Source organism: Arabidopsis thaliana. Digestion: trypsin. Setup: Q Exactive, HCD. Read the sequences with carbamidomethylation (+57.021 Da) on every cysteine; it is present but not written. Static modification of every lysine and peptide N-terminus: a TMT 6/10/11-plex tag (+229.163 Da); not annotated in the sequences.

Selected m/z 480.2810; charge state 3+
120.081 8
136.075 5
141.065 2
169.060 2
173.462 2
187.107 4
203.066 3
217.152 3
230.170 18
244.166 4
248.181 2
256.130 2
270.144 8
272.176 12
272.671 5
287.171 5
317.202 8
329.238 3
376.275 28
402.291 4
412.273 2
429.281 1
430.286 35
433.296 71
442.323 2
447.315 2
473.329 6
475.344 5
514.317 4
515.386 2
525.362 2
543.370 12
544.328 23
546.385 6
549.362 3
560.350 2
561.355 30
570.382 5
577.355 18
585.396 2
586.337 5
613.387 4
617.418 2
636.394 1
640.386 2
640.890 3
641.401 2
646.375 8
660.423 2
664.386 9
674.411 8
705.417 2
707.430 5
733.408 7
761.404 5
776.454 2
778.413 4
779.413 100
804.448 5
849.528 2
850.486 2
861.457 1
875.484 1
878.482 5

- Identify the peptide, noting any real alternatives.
  SLFSDVQGK
Certainty: 0.99
Not ruled out: nothing close

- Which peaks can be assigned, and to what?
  {"y1+": 376.275, "y2+": 433.296, "y2++": 217.152, "y3+": 561.355, "y4+": 660.423, "b1+": 317.202, "b2+": 430.286, "b3+": 577.355, "b4+": 664.386, "b5+": 779.413, "b6+": 878.482, "y3-NH3+": 544.328, "y3-NH3++": 272.671, "b2-H2O+": 412.273, "b4-H2O+": 646.375, "b5-H2O+": 761.404, "a2+": 402.291, "a3+": 549.362, "a4+": 636.394, "a6+": 850.486, "int. SD": 203.066, "immonium F": 120.081, "intact tag": 230.170}

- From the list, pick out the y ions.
  y1, y2, y3 and y4.

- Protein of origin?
  Golgi SNAP receptor complex member 1-2 (GOS12, O22151), residues 202 to 210 (other genes whose proteins hold it: 1).